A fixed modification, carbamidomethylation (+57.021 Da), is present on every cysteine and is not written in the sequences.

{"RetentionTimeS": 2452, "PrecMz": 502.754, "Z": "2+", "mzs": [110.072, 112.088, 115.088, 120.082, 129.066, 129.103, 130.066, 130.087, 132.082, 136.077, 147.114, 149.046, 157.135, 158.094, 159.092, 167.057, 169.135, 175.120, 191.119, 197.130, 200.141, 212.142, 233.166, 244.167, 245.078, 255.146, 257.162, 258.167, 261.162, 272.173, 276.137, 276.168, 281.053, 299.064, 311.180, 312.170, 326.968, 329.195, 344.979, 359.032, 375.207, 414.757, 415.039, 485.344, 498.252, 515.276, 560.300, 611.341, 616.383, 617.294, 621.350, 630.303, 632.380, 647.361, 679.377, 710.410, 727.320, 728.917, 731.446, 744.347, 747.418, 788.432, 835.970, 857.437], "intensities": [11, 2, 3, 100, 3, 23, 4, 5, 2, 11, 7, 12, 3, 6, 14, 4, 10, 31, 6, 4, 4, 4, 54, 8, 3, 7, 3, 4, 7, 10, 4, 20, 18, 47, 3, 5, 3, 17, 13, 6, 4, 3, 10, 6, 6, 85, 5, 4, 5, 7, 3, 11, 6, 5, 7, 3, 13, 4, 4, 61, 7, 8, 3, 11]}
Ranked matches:
* FLNDWGPR, 0.99
Molecular formula: C47H65N13O12
Theoretical neutral mass: 1003.4876 Da
Explained intensity: 57%
Bond coverage: 7 of 7
Organism: Homo sapiens
Order not fixed by the main ion series: none
Peak annotations: immonium R-NH3 112.088 | immonium F 120.082 | y1-NH3+ 158.094 | immonium W 159.092 | y1+ 175.120 | a2+ 233.166 | y2-NH3+ 255.146 | b2+ 261.162 | y2+ 272.173 | y3-NH3+ 312.170 | y3+ 329.195 | b3+ 375.207 | y4-NH3+ 498.252 | y4+ 515.276 | y5+ 630.303 | y6-NH3+ 727.320 | y6+ 744.347 | y7+ 857.437

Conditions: Taxon: Homo sapiens. Peptides were fragmented with HCD.